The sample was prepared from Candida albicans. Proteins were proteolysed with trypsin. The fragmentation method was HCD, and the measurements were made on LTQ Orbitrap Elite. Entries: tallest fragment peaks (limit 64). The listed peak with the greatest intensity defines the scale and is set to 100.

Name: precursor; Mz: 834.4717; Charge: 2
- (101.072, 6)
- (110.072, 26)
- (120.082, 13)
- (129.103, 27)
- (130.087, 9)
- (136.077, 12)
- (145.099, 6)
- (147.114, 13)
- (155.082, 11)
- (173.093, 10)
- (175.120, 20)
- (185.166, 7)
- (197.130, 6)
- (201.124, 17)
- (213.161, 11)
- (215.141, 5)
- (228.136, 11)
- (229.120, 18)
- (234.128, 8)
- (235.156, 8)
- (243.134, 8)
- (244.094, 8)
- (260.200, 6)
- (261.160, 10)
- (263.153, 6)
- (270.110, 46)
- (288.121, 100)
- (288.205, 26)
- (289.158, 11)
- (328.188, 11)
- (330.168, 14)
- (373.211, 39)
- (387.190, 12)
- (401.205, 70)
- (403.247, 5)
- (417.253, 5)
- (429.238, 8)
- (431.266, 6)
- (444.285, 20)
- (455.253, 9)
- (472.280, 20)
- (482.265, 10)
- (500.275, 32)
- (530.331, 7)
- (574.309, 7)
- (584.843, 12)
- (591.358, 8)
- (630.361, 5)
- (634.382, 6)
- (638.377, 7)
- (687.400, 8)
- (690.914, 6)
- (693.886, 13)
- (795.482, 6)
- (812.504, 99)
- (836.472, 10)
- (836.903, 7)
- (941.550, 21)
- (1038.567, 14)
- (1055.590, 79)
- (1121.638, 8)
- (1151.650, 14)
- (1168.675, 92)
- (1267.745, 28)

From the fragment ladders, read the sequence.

The precursor ion at m/z 834.4717 carries charge 2+, so its neutral mass is 1666.929 Da.

y ions in order from the C-terminus, measured from water plus a proton (19.018):
y1 175.120: +156.102 = R
y2 288.205: +113.085 = L/I
y3 417.253: +129.048 = E
y4 530.331: +113.078 = L/I
y ion 812.504: +282.173 = unidentified residues
y ion 941.550: +129.046 = E
y ion 1055.590: +114.040 = N
y ion 1168.675: +113.085 = L/I
y ion 1267.745: +99.070 = V
Remaining mass between the last y ion and MH+: 400.19 = unidentified residues

Reading from the N-terminal end, the b series starts at a proton (1.007):
b2 173.093: +172.086 = maybe A + T; order not shown
b3 288.121: +115.028 = D
b4 401.205: +113.084 = L/I
b5 500.275: +99.070 = V

So far the sequence reads [gap 172.086]DLVLNE[gap 282.173]LELR, with masses in place of the unread parts. Leu and Ile weigh the same, so both are written L.

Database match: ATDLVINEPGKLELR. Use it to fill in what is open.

172.086 = AT (calculated 172.085)
282.173 = PGK (calculated 282.169)
Whole peptide: calculated 1666.925 Da, measured 1666.929.

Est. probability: 99%
Peak assignments: y1 (175.120) | y2 (288.205) | y3 (417.253) | y4 (530.331) | y7 (812.504) | y8 (941.550) | y9 (1055.590) | y10 (1168.675) | y10²⁺ (584.843) | y11 (1267.745) | y11²⁺ (634.382) | y12²⁺ (690.914) | b2 (173.093) | b3 (288.121) | b4 (401.205) | b5 (500.275) | y7-NH3 (795.482) | y9-NH3 (1038.567) | y10-NH3 (1151.650) | b2-H2O (155.082) | b3-H2O (270.110) | b5-H2O (482.265) | a2 (145.099) | a4 (373.211) | a5 (472.280) | LV-CO internal (185.166) | DL-CO internal (201.124) | LV internal (213.161) | LE-CO internal (215.141) | IN internal (228.136) | DL internal (229.120) | LE internal (243.134) | NE internal (244.094) | DLV internal (328.188) | TDL internal (330.168) | TDLV internal (429.238)